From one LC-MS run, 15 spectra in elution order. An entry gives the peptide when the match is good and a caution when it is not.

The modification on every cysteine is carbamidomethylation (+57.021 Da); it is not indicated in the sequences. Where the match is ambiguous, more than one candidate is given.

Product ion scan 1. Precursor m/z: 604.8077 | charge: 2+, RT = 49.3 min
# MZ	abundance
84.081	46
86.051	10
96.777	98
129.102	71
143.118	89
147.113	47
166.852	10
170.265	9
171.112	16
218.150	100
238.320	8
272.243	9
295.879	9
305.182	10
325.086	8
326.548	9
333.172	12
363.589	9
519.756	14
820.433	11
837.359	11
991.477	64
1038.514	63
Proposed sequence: AVSMARPYN(deam)AK (very high)
Ion assignments:
immonium K-NH3: 84.081
y1-H2O: 129.102
a2: 143.118
y1: 147.113
b2: 171.112
y2: 218.150
y3: 333.172
y9++: 519.756
y7: 820.433
b9: 991.477
y9: 1038.514

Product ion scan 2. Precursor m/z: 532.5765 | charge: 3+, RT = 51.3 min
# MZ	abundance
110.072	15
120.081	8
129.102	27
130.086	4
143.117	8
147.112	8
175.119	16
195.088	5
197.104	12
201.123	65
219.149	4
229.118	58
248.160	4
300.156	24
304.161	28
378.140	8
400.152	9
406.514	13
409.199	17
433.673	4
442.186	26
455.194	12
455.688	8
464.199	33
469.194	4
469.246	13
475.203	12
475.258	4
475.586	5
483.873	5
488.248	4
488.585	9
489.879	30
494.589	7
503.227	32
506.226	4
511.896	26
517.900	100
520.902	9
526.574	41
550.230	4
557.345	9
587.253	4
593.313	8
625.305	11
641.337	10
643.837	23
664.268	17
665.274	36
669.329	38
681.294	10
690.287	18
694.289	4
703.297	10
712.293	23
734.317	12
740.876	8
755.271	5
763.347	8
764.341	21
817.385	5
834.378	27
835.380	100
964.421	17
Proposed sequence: GRAPTGEPAAAAEMTK with a calcium ion in place of two protons (+37.947 Da) (unlocalised) (very low)
Ion assignments:
y1-H2O: 129.102
y1-NH3: 130.086
y1: 147.112
b2-NH3: 197.104
y2: 248.160
y9-H2O++: 455.194
y9-NH3++: 455.688
y9++: 464.199
p-H2O+++: 526.574
a7: 641.337
b7: 669.329

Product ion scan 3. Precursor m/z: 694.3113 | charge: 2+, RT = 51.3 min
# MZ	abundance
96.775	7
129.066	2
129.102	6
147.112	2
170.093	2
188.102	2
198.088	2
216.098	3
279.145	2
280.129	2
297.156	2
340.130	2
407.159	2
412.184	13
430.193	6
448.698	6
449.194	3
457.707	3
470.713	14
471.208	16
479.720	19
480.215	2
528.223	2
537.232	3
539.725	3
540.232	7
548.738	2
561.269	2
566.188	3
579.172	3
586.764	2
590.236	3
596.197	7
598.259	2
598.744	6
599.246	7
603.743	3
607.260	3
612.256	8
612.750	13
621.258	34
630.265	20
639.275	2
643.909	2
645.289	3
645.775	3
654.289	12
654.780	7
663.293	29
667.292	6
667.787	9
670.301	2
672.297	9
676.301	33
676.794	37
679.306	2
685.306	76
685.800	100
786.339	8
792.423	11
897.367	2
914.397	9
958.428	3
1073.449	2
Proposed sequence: unknown

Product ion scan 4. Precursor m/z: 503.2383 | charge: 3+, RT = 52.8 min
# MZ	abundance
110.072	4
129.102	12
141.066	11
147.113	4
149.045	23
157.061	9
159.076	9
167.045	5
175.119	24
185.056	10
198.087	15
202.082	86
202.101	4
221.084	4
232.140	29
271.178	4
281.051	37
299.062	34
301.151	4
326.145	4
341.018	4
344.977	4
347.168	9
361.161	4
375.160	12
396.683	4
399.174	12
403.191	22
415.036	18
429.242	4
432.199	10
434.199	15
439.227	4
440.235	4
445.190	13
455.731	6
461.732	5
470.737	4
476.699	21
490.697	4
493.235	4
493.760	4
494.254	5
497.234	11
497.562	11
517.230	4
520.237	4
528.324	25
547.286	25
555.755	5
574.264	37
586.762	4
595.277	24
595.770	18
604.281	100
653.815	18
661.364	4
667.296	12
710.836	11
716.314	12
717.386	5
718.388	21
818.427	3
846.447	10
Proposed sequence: SNVPALEACPQKR + a calcium ion in place of two protons (+37.947 Da) (site open) (high)
Ion assignments:
y1: 175.119
b2-NH3: 185.056
b2: 202.082
b3: 301.151
y10+++: 403.191
p-H2O+++: 497.234
p-NH3+++: 497.562
y8++: 520.237
y4: 528.324
y9++: 555.755
y10-H2O++: 595.277
y10-NH3++: 595.770
y10++: 604.281
y11++: 653.815
b12++: 667.296
y12++: 710.836

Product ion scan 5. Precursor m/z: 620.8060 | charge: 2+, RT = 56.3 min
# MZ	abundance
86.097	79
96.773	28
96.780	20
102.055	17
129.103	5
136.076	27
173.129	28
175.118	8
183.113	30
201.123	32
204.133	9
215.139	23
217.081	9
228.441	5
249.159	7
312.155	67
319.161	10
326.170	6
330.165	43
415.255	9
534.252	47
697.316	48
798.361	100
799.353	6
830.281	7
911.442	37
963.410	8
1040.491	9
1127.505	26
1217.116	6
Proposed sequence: LSEITYSQN(deam)GK (very high)
Ion assignments:
immonium L/I: 86.097
immonium E: 102.055
y1-H2O: 129.103
immonium Y: 136.076
a2: 173.129
b2-H2O: 183.113
b2: 201.123
y2: 204.133
IT internal: 215.139
SE internal: 217.081
b3-H2O: 312.155
y3: 319.161
b3: 330.165
y5: 534.252
y6: 697.316
y7: 798.361
y8: 911.442
y9: 1040.491

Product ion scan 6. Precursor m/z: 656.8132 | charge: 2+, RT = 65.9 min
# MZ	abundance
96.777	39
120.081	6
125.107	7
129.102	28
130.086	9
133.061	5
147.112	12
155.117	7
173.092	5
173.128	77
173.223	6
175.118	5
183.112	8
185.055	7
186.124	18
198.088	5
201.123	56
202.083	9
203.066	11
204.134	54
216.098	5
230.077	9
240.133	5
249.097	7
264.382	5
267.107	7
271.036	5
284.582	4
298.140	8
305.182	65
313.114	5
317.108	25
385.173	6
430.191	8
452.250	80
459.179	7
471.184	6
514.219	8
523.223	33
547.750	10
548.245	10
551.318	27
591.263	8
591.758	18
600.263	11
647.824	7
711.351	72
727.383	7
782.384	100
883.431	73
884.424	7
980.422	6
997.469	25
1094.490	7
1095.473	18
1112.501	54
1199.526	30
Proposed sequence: LSN(deam)NTACVFTGK (very high)
Ion assignments:
immonium F: 120.081
y1-H2O: 129.102
y1-NH3: 130.086
y1: 147.112
TA internal: 173.092
a2: 173.128
b2-H2O: 183.112
SN(deam)-H2O internal: 185.055
y2-H2O: 186.124
NT-H2O internal: 198.088
b2: 201.123
N(deam)N-CO internal: 202.083
SN(deam) internal: 203.066
y2: 204.134
NT internal: 216.098
N(deam)N internal: 230.077
b3-H2O: 298.140
y3: 305.182
SN(deam)N internal: 317.108
b4: 430.191
y4: 452.250
b5-NH3: 514.219
y10-H2O++: 547.750
y10-NH3++: 548.245
y5: 551.318
y11-H2O++: 591.263
y11-NH3++: 591.758
y11++: 600.263
y6: 711.351
y7: 782.384
y8: 883.431
y9: 997.469
y10-H2O: 1094.490
y10-NH3: 1095.473
y10: 1112.501
y11: 1199.526

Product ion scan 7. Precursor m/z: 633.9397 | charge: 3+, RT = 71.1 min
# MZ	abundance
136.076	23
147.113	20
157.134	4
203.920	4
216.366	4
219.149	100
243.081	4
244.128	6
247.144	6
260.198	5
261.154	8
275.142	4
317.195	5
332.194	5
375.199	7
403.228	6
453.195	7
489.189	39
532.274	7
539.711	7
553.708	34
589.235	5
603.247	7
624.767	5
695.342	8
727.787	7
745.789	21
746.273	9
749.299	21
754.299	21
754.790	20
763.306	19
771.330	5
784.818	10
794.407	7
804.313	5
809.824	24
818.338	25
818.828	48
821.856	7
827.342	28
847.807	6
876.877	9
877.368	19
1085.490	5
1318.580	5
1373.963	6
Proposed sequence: FVQAYQSDEVYEAANK and a calcium ion in place of two protons (+37.947 Da), position not fixed by the fragments (high)
Ion assignments:
immonium Y: 136.076
y1: 147.113
a2: 219.149
y2-NH3: 244.128
b2: 247.144
y2: 261.154
y3: 332.194
b3: 375.199
y4: 403.228
y5: 532.274
y6: 695.342
y12++: 727.787
y13-H2O++: 754.299
y13-NH3++: 754.790
y13++: 763.306
y7: 794.407
y14-H2O++: 818.338
y14-NH3++: 818.828
y14++: 827.342
y15++: 876.877

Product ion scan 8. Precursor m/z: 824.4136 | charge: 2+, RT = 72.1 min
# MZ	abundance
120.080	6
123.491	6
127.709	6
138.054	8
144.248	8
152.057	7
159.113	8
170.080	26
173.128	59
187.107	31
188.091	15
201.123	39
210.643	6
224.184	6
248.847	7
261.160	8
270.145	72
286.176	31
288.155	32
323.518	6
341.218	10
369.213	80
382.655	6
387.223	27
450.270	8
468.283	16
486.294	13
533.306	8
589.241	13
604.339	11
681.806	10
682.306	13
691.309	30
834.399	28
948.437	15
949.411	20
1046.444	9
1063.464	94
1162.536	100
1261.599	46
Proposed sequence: SISVVVN(deam)NDDATTGVR (low); or SISVVVNN(deam)DDATTGVR (very low)
Ion assignments for the leading candidate:
SV-CO internal: 159.113
a2: 173.128
SV internal: 187.107
b2: 201.123
b3-H2O: 270.145
SVV internal: 286.176
b3: 288.155
b4-H2O: 369.213
b4: 387.223
b5-H2O: 468.283
b5: 486.294
y5: 533.306
y6: 604.339
y8: 834.399
y9: 948.437
y10-NH3: 1046.444
y10: 1063.464
y11: 1162.536
y12: 1261.599

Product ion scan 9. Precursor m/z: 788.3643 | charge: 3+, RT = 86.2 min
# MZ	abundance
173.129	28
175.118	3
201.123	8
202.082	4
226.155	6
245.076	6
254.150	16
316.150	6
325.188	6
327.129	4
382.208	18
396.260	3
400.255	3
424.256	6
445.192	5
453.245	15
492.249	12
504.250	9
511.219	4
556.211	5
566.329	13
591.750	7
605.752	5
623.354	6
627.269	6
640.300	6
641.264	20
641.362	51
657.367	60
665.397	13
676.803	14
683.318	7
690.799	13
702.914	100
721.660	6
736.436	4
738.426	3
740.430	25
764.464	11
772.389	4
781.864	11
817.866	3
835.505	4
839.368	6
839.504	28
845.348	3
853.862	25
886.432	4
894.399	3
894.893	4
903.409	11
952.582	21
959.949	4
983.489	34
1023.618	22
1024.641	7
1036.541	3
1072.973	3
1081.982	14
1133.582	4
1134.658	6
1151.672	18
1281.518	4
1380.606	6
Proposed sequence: SLDELQDGSQVAVPNDPTNLGR with a calcium ion in place of two protons (+37.947 Da) (unlocalised) (high)
Ion assignments:
a2: 173.129
y1: 175.118
b2: 201.123
b3: 316.150
PND internal: 327.129
AVPN internal: 382.208
b4: 445.192
y9++: 492.249
y6: 657.367
y19+++: 683.318
y20+++: 721.660
y7: 772.389
y16++: 839.368
y8: 886.432
y17-H2O++: 894.399
y17-NH3++: 894.893
y17++: 903.409
y18++: 959.949
y9: 983.489
y20-H2O++: 1072.973
y20++: 1081.982
b12: 1281.518
b13: 1380.606

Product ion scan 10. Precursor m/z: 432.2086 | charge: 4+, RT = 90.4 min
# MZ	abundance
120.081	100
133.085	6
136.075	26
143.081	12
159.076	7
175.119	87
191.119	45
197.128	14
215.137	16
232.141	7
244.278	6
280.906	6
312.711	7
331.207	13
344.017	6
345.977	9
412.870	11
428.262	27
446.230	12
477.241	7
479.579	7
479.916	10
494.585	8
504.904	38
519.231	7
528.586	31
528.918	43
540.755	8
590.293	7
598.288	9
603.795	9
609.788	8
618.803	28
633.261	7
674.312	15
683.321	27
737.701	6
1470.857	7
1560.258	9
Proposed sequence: AAAFEGELIPASQIDR with a calcium ion in place of two protons (+37.947 Da); the site is not settled (low)
Ion assignments:
immonium F: 120.081
b2: 143.081
y1: 175.119
y10++: 590.293
y11-H2O++: 609.788
y11++: 618.803
y12-H2O++: 674.312
y12++: 683.321

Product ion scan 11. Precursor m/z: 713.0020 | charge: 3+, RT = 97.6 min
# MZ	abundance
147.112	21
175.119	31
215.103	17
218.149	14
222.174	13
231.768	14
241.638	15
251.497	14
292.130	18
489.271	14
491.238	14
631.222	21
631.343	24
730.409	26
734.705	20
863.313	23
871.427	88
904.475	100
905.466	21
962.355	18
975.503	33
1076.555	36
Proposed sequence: VDDDGETMVVTASSVEQNLK (high)
Ion assignments:
y1: 147.112
b2: 215.103
b6: 631.222
y5: 631.343
y6: 730.409
b8: 863.313
y8: 904.475
y9: 975.503
y10: 1076.555

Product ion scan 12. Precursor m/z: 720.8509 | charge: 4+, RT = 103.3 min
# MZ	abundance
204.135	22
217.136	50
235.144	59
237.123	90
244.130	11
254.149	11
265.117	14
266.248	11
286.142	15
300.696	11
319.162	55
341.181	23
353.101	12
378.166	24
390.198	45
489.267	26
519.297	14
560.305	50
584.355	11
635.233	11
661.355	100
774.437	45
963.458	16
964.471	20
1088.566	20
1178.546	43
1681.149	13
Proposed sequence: TYDSADLNGGNLQTGLTAGGEALTAVAN(deam)GK (high)
Ion assignments:
y2: 204.135
a2: 237.123
b2: 265.117
VAN(deam) internal: 286.142
y3: 319.162
y4: 390.198
y5: 489.267
y6: 560.305
b6-H2O: 635.233
y7: 661.355
y8: 774.437
y12: 1088.566

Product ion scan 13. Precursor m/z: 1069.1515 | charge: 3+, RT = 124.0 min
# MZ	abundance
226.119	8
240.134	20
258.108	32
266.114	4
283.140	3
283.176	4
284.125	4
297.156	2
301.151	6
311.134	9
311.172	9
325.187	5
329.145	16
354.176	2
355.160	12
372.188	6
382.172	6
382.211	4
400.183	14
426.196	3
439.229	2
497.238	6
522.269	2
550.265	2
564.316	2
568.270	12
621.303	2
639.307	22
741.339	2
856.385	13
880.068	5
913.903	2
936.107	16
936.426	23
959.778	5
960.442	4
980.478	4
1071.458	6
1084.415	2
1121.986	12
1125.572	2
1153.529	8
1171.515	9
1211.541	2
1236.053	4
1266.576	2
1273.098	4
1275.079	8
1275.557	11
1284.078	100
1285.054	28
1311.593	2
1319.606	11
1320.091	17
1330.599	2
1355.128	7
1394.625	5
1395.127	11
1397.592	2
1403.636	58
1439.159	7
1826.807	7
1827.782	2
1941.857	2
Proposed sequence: AAGEAPAAPQVTAEDASASLAELLNAGLGGSDNE plus a calcium ion in place of two protons (+37.947 Da), site not determined (low)
Ion assignments:
a4: 301.151
b4-H2O: 311.134
b4: 329.145
a5: 372.188
b5-H2O: 382.172
b5: 400.183
b6: 497.238
b7-H2O: 550.265
b7: 568.270
b8-H2O: 621.303
b8: 639.307
y11: 1084.415
y14: 1397.592
y19: 1826.807
y20: 1941.857

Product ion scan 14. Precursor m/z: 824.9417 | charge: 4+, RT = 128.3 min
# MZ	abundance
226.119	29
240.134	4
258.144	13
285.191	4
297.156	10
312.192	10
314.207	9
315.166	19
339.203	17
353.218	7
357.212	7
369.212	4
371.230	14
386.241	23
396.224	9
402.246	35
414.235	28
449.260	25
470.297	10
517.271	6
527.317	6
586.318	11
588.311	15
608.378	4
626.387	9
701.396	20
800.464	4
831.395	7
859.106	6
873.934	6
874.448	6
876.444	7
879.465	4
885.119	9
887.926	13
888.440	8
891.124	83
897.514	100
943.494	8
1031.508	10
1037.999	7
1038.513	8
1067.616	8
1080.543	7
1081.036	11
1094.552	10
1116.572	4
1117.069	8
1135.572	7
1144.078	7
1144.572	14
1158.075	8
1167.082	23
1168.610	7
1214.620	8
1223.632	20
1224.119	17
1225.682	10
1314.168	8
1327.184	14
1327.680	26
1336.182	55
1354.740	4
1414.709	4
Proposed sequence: IVTGVGVPQITAVADAVEALEGTGIPVIADGGIR with a calcium ion in place of two protons (+37.947 Da); the site is not settled (high)
Ion assignments:
PQ internal: 226.119
VTG-H2O internal: 240.134
VTG internal: 258.144
b3: 314.207
TGVG internal: 315.166
PQI internal: 339.203
b4-H2O: 353.218
VTGV internal: 357.212
TGIP internal: 369.212
b4: 371.230
y4: 402.246
QITA internal: 414.235
y9++: 449.260
b5: 470.297
y5: 517.271
b6: 527.317
y6: 588.311
b7-H2O: 608.378
b7: 626.387
y7: 701.396
y8: 800.464
y9: 897.514
y21++: 1031.508
y11: 1067.616
y22++: 1081.036
y23++: 1116.572
y23++ iso1: 1117.069
y24-H2O++: 1158.075
y24++: 1167.082
y25-H2O++: 1214.620
y25++: 1223.632
y13: 1225.682
y27-H2O++: 1327.184
y27-NH3++: 1327.680
y27++: 1336.182
y14: 1354.740

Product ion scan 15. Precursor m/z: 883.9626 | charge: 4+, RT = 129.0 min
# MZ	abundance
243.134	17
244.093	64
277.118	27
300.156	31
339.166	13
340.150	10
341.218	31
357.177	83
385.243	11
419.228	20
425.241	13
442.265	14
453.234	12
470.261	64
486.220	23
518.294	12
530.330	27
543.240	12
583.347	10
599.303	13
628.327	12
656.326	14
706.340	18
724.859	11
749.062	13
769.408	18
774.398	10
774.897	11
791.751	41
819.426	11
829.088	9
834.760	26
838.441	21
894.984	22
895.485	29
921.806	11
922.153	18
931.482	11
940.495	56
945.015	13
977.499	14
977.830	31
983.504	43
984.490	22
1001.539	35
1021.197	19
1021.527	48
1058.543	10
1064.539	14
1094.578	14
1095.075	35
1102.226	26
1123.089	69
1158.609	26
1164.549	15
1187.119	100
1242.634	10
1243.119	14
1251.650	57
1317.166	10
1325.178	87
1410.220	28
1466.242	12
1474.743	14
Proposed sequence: IINELEGIFEGAGWNVIKVMWGSRWDELLR via the M+2 peak (very high)
Ion assignments:
EL internal: 243.134
NE internal: 244.093
FE internal: 277.118
LEG internal: 300.156
INE-H2O internal: 339.166
b3: 341.218
INE internal: 357.177
a4: 442.265
b4-NH3: 453.234
b4: 470.261
NELE internal: 486.220
y4: 530.330
b5: 583.347
y5-NH3: 628.327
y11++: 724.859
y18+++: 749.062
b7: 769.408
y12++: 774.398
y12++ iso1: 774.897
y20+++: 791.751
y21+++: 834.760
y13++: 838.441
y14++: 894.984
y14++ iso1: 895.485
y24+++: 940.495
y25+++: 983.504
y16++: 1001.539
y26+++: 1021.197
y26+++ iso1: 1021.527
y17++: 1094.578
y17++ iso1: 1095.075
y28+++: 1102.226
y18++: 1123.089
b10: 1158.609
y20++: 1187.119
y21-H2O++: 1242.634
y21-NH3++: 1243.119
y21++: 1251.650
y22++: 1325.178
y24++: 1410.220
y25-NH3++: 1466.242
y25++: 1474.743

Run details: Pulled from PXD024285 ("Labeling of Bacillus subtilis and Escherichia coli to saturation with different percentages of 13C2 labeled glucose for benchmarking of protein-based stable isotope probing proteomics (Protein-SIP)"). Species in the dataset: Escherichia coli and Bacillus subtilis subsp. subtilis 6051-HGW. Experimental condition: strain: K12; material: cells; medium: M9 minimal medium with glucose; treatment: glucose-2-13C labeling; dose: 0% 13C2 glucose (natural abundance). The digestion used trypsin. Spectra were acquired by HCD fragmentation; the instrument was Q Exactive Plus.